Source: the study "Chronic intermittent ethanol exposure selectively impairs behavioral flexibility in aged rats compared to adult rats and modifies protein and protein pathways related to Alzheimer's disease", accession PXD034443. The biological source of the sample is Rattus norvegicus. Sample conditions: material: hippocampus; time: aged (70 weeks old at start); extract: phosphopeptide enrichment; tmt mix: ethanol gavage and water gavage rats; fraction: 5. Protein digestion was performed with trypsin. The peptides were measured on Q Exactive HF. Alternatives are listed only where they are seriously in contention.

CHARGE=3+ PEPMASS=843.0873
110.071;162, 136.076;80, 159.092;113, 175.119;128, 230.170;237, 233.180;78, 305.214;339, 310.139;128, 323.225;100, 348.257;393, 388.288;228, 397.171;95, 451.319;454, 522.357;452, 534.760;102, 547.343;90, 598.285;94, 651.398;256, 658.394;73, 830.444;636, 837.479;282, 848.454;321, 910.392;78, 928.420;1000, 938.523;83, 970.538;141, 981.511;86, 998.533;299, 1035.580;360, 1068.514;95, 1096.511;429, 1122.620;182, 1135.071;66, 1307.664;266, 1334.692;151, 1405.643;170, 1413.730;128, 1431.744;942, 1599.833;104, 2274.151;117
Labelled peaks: 451.319 = y1 +K(tmtpro), 522.357 = y2 +A, 651.398 = y3 +E, 837.479 = y4 +W, 938.523 = y5 +T, 1035.580 = y6 +P, 1122.620 = y7 +S, 1334.692 = y9 +PD, 1431.744 = y10 +P, 1599.833 = y12 +PA, 928.420 = b5, 1096.511 = b7 +PA, 1405.643 = b10 +PPD, 1413.730 = y10-18, 658.394 = b3-98, 830.444 = b5-98, 998.533 = b7-98, 1307.664 = b10-98, 1068.514 = a7, 310.139 = int. PPD, 397.171 = int. PPDS, 159.092 = W immonium, 305.214 = intact tag
Best hit: (tmtpro)-QRS(ph)GDPAPPDSPTWEAK(tmtpro) [0.99]
Monoisotopic mass: 2526.2401 Da
Precursor error: -0.0 ppm
Observed mass: 2526.240 Da
Stretches of unproven order: Q1-D5, P6-A7, P9-D10